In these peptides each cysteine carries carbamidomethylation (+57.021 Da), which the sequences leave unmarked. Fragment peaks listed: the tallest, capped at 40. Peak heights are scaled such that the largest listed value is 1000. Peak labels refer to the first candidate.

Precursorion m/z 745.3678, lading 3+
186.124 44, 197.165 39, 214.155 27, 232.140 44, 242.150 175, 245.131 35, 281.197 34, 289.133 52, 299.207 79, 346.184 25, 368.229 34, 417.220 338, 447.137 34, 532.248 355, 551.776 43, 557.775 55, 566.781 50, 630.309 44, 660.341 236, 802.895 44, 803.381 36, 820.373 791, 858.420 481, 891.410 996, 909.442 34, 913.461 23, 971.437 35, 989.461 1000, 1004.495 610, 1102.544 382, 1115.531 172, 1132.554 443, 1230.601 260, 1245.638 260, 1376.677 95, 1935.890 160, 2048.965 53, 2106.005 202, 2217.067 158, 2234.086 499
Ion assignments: y2+ +GR at 232.140, y3+ +N at 346.184, y4+ +A at 417.220, y5+ +D at 532.248, y6+ +K at 660.341, y7+ +C at 820.373, y8+ +A at 891.410, y9+ +L at 1004.495, y10+ +Q at 1132.554, y10++ at 566.781, y11+ +I at 1245.638, y12+ +M at 1376.677, y14++ +DL at 802.895, y17+ +SED at 1935.890, y18+ +L at 2048.965, y19+ +G at 2106.005, b2+ +KG at 186.124, b3+ +L at 299.207, b6+ +SED at 630.309, b8+ +DL at 858.420, b9+ +M at 989.461, b10+ +I at 1102.544, b10++ at 551.776, b11+ +Q at 1230.601, b16++ at 909.442, y10-NH3+ at 1115.531, y10-H2O++ at 557.775, b3-H2O+ at 281.197, b4-H2O+ at 368.229, parent+ at 2234.086, internal IQ-CO at 214.155, internal IQ at 242.150, internal LM at 245.131, internal CK at 289.133, internal SEDD at 447.137
Plausible peptides:
  KGLSEDDLMIQLACKDANGR (0.99)
Mods: only the fixed ones
Intensity explained: 97%
Bonds covered: 15 of 19
Protein: Zinc-ribbon domain-containing protein (NVIE_018880, A0A060HRI8)
Observed mass: 2233.082 Da
Residues the ladder does not order: S4-D6, D7-L8, G19-R20

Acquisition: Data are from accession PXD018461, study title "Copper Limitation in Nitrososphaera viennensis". Sample origin: Nitrososphaera viennensis EN76. Sample details: strain: EN76; material: cells; treatment: copper limitation (TETA chelator); time: 13 days; extract: TRIzol protein extract. Digestion protease: trypsin. Which instrument? Q Exactive Plus. The peak lists were processed by MaxQuant, which moves fragments of known charge to their 1+ m/z.